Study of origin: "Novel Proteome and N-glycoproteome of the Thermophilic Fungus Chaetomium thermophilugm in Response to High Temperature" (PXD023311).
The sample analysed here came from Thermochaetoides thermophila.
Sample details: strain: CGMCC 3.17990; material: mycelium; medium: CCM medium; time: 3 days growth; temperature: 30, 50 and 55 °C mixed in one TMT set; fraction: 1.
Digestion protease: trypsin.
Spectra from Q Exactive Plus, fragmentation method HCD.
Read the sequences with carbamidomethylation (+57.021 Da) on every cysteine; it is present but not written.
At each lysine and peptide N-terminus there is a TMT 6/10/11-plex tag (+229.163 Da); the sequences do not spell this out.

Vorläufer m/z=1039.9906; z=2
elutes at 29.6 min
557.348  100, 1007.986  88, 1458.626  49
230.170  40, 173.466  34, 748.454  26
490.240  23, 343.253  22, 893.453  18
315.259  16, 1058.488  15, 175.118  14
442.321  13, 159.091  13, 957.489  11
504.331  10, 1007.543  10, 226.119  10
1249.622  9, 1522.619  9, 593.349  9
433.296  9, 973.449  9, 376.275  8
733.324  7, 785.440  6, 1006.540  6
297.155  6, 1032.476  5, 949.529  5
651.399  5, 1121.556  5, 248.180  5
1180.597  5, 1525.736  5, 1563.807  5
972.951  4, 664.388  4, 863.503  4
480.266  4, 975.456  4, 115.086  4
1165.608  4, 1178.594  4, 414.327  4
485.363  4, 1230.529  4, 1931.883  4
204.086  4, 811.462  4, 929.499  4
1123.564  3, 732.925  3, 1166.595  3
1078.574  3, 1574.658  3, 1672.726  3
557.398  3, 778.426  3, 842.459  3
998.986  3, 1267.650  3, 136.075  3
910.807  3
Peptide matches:
  IVDPMGDM(+15.99)LEQDWER [confident, 99%]
Mods: oxidation on M8; Chemical formula: C86[13C]4H140N21[15N]O30S2; Calculated monoisotopic mass: 2077.9652 Da; Share of listed intensity explained: 62%; Backbone bonds with an ion: 10 of 14; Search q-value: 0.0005; Source protein: Phosphoacetylglucosamine mutase (CTHT_0052760, G0SDR9); Neutral mass: 2077.967 Da; Order not shown by the fragments: P4-M5, L9-E10, Q11-D12, W13-E14
Labelled peaks:
557.348  100 "b(3)", 1007.986  88 "precursor-CH4SO 2+", 1458.626  49 "y(12)-CH4SO"
230.170  40 "cleaved tag", 173.466  34 "?", 748.454  26 "?"
490.240  23 "y(3)", 343.253  22 "b(1)", 893.453  18 "?"
315.259  16 "a(1)", 1058.488  15 "y(8)-CH4SO", 175.118  14 "y(1)"
442.321  13 "b(2)", 159.091  13 "immonium W", 957.489  11 "b(7)"
504.331  10 "?", 1007.543  10 "?", 226.119  10 "?"
1249.622  9 "?", 1522.619  9 "y(12)", 593.349  9 "?"
433.296  9 "?", 973.449  9 "?", 376.275  8 "?"
733.324  7 "y(5)", 785.440  6 "b(5)", 1006.540  6 "?"
297.155  6 "?", 1032.476  5 "?", 949.529  5 "?"
651.399  5 "?", 1121.556  5 "?", 248.180  5 "?"
1180.597  5 "?", 1525.736  5 "b(12)-CH4SO", 1563.807  5 "?"
972.951  4 "?", 664.388  4 "?", 863.503  4 "?"
480.266  4 "?", 975.456  4 "y(7)", 115.086  4 "?"
1165.608  4 "?", 1178.594  4 "?", 414.327  4 "a(2)"
485.363  4 "?", 1230.529  4 "y(10)-CH4SO", 1931.883  4 "?"
204.086  4 "?", 811.462  4 "?", 929.499  4 "a(7)"
1123.564  3 "?", 732.925  3 "?", 1166.595  3 "?"
1078.574  3 "?", 1574.658  3 "?", 1672.726  3 "y(14)-CH4SO"
557.398  3 "?", 778.426  3 "?", 842.459  3 "b(6)"
998.986  3 "?", 1267.650  3 "?", 136.075  3 "?"
910.807  3 "?"